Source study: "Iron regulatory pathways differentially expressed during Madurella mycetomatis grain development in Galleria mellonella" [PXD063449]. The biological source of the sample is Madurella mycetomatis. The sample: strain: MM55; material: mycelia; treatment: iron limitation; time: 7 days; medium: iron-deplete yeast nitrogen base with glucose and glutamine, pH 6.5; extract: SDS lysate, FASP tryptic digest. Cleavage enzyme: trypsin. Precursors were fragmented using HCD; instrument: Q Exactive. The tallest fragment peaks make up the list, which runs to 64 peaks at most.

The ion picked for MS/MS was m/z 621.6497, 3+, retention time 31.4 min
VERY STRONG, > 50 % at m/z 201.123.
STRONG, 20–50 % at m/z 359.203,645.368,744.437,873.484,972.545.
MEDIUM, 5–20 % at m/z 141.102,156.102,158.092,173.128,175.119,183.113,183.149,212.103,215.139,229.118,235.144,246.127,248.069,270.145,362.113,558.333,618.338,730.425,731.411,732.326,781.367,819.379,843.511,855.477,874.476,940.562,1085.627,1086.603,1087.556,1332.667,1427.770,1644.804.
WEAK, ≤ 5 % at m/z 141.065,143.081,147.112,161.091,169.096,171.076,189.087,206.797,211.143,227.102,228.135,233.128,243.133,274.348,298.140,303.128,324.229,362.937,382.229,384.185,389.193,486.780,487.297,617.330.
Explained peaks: y1 +R at 175.12 | y3 +PS at 359.20 | y4 +K at 487.30 | y5 +A at 558.33 | y6 +S at 645.37 | y7 +V at 744.44 | y8 +E at 873.48 | y9 +V at 972.55 | y9++ at 486.78 | y10 +I at 1085.63 | b2 +DI at 229.12 | y1-NH3 at 158.09 | y4-H2O++ at 235.14 | y8-H2O at 855.48 | b3-H2O at 298.14 | a2 at 201.12 | ST-CO internal at 161.09 | ST-H2O internal at 171.08 | ST internal at 189.09 | SC[Carbamidomethyl] internal at 248.07 | STN internal at 303.13 | NSC[Carbamidomethyl] internal at 362.11
Potential peptides:
1. DISTNSC[Carbamidomethyl]IVEVSAKPSR (prob. 0.99)
Mods: carbamidomethylation on C7
Chemical formula: C76H131N23O29S
Error: +3.7 ppm
Share of listed intensity explained: 61%
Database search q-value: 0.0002
Protein match: Acetolactate synthase small subunit, mitochondrial (MMYC01_201401, A0A175WCH9)
Measured neutral mass: 1861.927 Da
Stretches of unproven order: D1-I2, S3-C7, P15-S16